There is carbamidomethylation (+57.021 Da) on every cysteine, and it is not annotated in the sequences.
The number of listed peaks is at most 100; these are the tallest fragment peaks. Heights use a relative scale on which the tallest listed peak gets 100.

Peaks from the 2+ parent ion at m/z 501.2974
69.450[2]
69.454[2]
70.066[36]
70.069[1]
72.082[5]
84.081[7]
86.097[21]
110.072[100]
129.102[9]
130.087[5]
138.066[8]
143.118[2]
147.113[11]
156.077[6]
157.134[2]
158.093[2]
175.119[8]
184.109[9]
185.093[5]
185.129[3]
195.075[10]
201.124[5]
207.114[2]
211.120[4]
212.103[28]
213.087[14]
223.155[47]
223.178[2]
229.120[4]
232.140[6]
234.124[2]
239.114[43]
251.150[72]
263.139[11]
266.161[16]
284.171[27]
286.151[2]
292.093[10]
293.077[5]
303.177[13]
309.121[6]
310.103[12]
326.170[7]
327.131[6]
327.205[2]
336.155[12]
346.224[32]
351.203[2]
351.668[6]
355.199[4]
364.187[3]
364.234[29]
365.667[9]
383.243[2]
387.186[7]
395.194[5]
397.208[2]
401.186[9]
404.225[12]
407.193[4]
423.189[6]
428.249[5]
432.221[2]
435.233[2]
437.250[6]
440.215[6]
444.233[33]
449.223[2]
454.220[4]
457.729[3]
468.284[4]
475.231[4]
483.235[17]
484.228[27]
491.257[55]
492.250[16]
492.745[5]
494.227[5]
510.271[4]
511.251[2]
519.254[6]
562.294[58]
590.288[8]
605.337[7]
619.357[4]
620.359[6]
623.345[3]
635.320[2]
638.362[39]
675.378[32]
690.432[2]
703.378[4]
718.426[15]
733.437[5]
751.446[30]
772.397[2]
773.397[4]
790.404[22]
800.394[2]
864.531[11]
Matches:
  HLIPSAVHK - 99%
Modified residues: none | Chemical formula: C46H76N14O11 | Calculated mass: 1000.5818 Da | Cleavages seen: 6 of 8
Peaks accounted for: 110.072 [Imm-H], 251.150 [b2], 223.155 [a2], 638.362 [y6], 70.066 [Imm-P], 346.224 [b3-H2O], 751.446 [y7], 364.234 [b3], 284.171 [y2], 86.097 [Imm-L/I], 266.161 [y2-H2O], 718.426 [b7], 147.113 [y1], 864.531 [y8], 129.102 [y1-H2O], 84.081 [Imm-K-NH3], 437.250 [y4-NH3], 428.249 [b8^2], 185.093 [internal PS], 72.082 [Imm-V], 130.087 [y1-NH3], 733.437 [y7-H2O], 355.199 [internal PSAV], 619.357 [b6], 690.432 [a7], 383.243 [y3]

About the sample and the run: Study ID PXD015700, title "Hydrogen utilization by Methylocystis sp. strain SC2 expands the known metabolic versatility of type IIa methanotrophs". Biological source: Methylocystis hydrogenophila. Sample details: strain: SC2; material: cells. Peptides were generated by digestion with trypsin. MS instrument: Q Exactive.